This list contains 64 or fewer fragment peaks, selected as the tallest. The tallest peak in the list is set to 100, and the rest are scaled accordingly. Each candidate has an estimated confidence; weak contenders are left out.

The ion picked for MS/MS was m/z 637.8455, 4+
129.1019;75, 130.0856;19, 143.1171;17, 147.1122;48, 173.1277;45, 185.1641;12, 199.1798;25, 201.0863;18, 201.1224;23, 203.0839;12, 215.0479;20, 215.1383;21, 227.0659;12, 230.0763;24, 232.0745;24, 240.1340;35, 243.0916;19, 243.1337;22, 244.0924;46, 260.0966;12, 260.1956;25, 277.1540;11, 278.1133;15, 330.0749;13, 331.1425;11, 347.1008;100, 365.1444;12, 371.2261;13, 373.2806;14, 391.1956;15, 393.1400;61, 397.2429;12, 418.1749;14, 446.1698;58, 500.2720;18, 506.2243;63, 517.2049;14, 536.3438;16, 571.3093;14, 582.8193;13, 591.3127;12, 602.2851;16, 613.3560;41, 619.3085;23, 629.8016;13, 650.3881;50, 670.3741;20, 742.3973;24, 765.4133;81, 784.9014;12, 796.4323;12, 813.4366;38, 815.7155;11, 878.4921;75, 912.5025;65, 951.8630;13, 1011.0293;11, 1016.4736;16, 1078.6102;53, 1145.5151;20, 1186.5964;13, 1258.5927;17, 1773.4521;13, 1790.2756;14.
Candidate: IEKELEAVCQDVLSLLDNYLIK 0.99
Modifications: none; Molecular formula: C114H190N26O37S; Calculated monoisotopic mass: 2547.3506 Da; Precursor mass error: +0.9 ppm; Share of listed intensity explained: 61%; Cleavages seen: 16 of 21; Protein match: 14-3-3 protein gamma (Ywhag, P61982); Residues: 89-110; Organism: Mus musculus; Residues whose order the peaks leave open: I1-E2, C9-D11, V12-L13, S14-L15
What each peak is: 147.1122 y1, 260.1956 y2, 373.2806 y3, 536.3438 y4, 650.3881 y5, 765.4133 y6, 878.4921 y7, 1078.6102 y9, 243.1337 b2, 371.2261 b3, 500.2720 b4, 613.3560 b5, 742.3973 b6, 813.4366 b7, 912.5025 b8, 1258.5927 b11, 629.8016 b11 2+, 129.1019 y1-H2O, 130.0856 y1-NH3, 215.1383 a2, 331.1425 VCQ internal, 347.1008 CQD internal, 391.1956 NYL internal, 393.1400 DNY internal, 446.1698 VCQD internal, 506.2243 LDNY internal

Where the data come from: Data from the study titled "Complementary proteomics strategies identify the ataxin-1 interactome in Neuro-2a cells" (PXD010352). Sample origin: Mus musculus. The sample: strain: Neuro-2a; material: cell lysate pulldown; genotype: GFP-ataxin-1[85Q] expression; treatment: arsenite; dose: 300 uM; time: 1 h arsenite after 24 h transfection; extract: GFP-trap pulldown. Proteins were subjected to digestion with trypsin. The experiment used Q Exactive as its mass spectrometer.